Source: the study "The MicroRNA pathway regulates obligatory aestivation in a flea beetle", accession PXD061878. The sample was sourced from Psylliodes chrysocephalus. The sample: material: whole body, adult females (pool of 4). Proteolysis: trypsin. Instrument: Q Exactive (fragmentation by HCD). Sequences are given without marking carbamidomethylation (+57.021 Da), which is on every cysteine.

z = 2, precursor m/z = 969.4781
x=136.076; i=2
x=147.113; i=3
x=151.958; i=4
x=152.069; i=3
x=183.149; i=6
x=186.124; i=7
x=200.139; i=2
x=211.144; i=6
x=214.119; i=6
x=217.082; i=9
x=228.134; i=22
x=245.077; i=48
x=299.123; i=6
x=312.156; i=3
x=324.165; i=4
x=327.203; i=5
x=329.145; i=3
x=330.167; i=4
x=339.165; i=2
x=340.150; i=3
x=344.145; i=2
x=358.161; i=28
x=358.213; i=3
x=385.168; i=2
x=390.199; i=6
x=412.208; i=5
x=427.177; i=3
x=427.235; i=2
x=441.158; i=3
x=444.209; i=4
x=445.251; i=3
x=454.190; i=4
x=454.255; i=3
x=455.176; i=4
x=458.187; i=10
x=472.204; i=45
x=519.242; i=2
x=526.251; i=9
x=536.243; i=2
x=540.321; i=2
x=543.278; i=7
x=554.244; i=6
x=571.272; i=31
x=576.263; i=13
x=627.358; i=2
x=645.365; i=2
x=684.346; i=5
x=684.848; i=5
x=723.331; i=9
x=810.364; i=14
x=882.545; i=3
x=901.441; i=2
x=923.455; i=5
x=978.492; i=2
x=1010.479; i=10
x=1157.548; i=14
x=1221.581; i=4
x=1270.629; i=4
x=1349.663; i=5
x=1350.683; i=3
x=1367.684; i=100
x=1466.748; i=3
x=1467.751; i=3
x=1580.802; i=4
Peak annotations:
y1 147.113
int(PI-CO) 183.149
int(NV-CO) 186.124
int(IN-CO) 200.139
int(PI) 211.144
int(NV) 214.119
a2 217.082
int(IN) 228.134
b2 245.077
int(INV) 327.203
a3 330.167
b3-H2O 340.150
b3 358.161
int(PIF) 358.213
y4 390.199
a4 444.209
b4-H2O 454.190
b4-NH3 455.176
b4 472.204
y5 519.242
a5 543.278
b5-NH3 554.244
b5 571.272
y6 576.263
int(PIFSLS) 645.365
y13²⁺ 684.346
y13²⁺+i 684.848
y7 723.331
y8 810.364
y9 923.455
y10 1010.479
y11 1157.548
y12 1270.629
y13-H2O 1349.663
y13 1367.684
y14 1466.748
y14+i 1467.751
y15 1580.802
Leading candidate: DEINVPIFSLSFGEGADK 99%
PTMs: none; Molecular formula: C87H132N20O30; Mass error: -0.1 ppm; Intensity explained: 84%; Bond coverage: 14 of 17; From protein: Inter-alpha-trypsin inhibitor heavy chain H4-like (PSYICH_LOCUS13579, A0A9P0D302); Taxon: Psylliodes chrysocephalus; Order not shown by the fragments: D1-E2, G15-D17